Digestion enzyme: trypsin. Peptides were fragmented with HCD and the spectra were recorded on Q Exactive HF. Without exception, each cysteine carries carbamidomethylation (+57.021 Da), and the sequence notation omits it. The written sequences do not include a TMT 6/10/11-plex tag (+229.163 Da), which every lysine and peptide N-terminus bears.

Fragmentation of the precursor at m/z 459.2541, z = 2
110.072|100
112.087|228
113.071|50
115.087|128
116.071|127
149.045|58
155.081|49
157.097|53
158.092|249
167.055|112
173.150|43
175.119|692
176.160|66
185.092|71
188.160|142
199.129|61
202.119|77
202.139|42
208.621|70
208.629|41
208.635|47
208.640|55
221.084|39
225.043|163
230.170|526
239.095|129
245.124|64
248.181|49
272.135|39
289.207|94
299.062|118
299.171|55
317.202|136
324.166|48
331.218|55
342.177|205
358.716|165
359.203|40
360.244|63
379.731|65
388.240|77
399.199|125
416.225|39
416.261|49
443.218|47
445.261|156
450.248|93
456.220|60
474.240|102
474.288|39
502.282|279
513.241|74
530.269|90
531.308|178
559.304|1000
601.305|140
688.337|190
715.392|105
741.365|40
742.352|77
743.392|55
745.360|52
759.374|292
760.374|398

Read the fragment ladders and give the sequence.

The precursor is at m/z 459.2541, its charge is 2+, and its neutral mass is 916.494 Da.

The y series is read from the C-terminus and starts from water plus a proton (19.018):
y1 175.119: +156.101 = R
y3 359.203: +184.084 = a gap consistent with P + S
y4 416.225: +57.022 = G
y(n) 530.269: +114.044 = perhaps N, or G + G
y(n) 601.305: +71.036 = A
Mass difference, last y ion to MH+: 316.20 = S with the terminal +229.16

b ions in order from the N-terminus, measured from a proton (1.007):
b1 317.202: +316.195 = S with the terminal +229.16
b2 388.240: +71.038 = A
b3 445.261: +57.021 = G
b4 502.282: +57.021 = G
b5 559.304: +57.022 = G
b7 743.392: +184.088 = a gap consistent with P + S
From the final b ion to the full peptide (MH+, water subtracted): 156.10 = R

These singly charged ions give only part of the sequence: SAGGG<gap 184.088>R.

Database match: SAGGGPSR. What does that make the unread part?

- PS: calculated 184.085, observed 184.088
The whole peptide comes to 916.493 Da, against 916.494 measured.

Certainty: 99%
Explained peaks: {"b5": 559.30, "y1": 175.12, "intact tag": 230.17, "b4": 502.28, "y1-NH3": 158.09, "immonium R-NH3": 112.09, "y3-NH3": 342.18, "a5": 531.31, "b3": 445.26, "y7": 601.31, "b1": 317.20, "y4-NH3": 399.20, "a7": 715.39, "a1": 289.21, "precursor-H2O 2+": 450.25, "y6": 530.27, "b2": 388.24, "y6-NH3": 513.24, "PS internal": 185.09, "y2-NH3": 245.12, "a2": 360.24, "y5-NH3": 456.22, "b7": 743.39, "PS-CO internal": 157.10, "GP internal": 155.08, "y3": 359.20, "y4": 416.23, "a4": 474.29}